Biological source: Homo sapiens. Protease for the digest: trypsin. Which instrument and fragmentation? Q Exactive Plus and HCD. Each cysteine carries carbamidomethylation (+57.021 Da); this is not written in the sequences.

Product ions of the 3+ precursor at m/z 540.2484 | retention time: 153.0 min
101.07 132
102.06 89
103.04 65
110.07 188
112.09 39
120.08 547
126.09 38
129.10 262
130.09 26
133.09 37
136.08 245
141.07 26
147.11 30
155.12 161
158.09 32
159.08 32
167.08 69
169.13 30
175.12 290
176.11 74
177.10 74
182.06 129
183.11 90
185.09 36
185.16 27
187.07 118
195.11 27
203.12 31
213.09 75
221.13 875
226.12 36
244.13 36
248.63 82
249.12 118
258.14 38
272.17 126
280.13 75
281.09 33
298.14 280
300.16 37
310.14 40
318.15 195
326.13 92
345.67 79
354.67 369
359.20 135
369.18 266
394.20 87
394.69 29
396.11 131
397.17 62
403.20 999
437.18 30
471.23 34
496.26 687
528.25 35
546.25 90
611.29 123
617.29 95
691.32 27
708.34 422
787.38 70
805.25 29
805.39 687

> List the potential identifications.
1) TFS(+79.97)LDAVPPDHSPR - 98%

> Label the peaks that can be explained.
110.07 (imm H); 112.09 (imm R-NH3); 120.08 (imm F); 158.09 (y1-NH3); 159.08 (int DA-CO); 167.08 (int SP-H2O); 175.12 (y1); 185.09 (int SP); 187.07 (int DA); 195.11 (int PP); 213.09 (int PD); 221.13 (a2); 248.63 (y4²⁺); 249.12 (b2); 272.17 (y2); 281.09 (int S(+79.97)L); 300.16 (int LDA); 310.14 (int PPD); 318.15 (b3-H3PO4); 345.67 (y6-H2O²⁺); 354.67 (y6²⁺); 359.20 (y3); 394.20 (y7-H2O²⁺); 394.69 (y7-NH3²⁺); 396.11 (int S(+79.97)LD); 403.20 (y7²⁺); 437.18 (int PDHS); 496.26 (y4); 546.25 (b5-H3PO4); 611.29 (y5); 617.29 (b6-H3PO4); 691.32 (y6-NH3); 708.34 (y6); 787.38 (y7-H2O); 805.39 (y7)

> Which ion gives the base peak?
m/z 403.20, ion y7²⁺, the last 7 residues (PPDHSPR), charge 2+.

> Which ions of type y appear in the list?
y1, y2, y3, y4, y5, y6 and y7.

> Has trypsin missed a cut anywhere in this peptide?
No site was missed.